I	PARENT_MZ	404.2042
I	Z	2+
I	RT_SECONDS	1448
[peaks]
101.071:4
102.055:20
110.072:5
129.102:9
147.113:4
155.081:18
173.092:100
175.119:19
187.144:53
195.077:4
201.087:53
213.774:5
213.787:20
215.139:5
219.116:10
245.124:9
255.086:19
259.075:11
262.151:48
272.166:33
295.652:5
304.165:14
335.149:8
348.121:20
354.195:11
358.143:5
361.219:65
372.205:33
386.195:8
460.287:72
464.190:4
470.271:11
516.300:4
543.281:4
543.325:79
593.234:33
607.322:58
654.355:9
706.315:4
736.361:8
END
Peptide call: AEM[Oxidation]VVSR 99%
Molecular formula: C32H58N10O12S
Backbone bonds with an ion: 6 of 6
Precursor neutral mass: 806.394 Da
Residues whose order the peaks leave open: none
Peaks accounted for:
175.119 → y1
262.151 → y2
361.219 → y3
460.287 → y4
607.322 → y5
304.165 → y5++
736.361 → y6
201.087 → b2
348.121 → b3
245.124 → y2-NH3
543.325 → y5-CH4SO
272.166 → y5-CH4SO++
295.652 → y5-NH3++
173.092 → a2
372.205 → p-CH4SO++
102.055 → imm E

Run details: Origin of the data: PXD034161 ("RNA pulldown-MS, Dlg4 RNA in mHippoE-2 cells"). The sample is from Mus musculus. The study seeks RNA-binding proteins that prefer m6A-modified RNA, using a biotinylated RNA bait from a known m6A site in the Dlg4 (PSD-95) mRNA 3'-UTR. Lysates of a mouse hippocampal cell line were pulled down with m6A-RNA, unmodified A-RNA or no RNA, and the eluates were compared by proteomics. Experimental condition: strain: mHippoE-2; material: hippocampal cell line lysate; extract: RNA pulldown, streptavidin-agarose, biotin elution. Proteolysis was carried out with trypsin. Spectra from Q Exactive HF.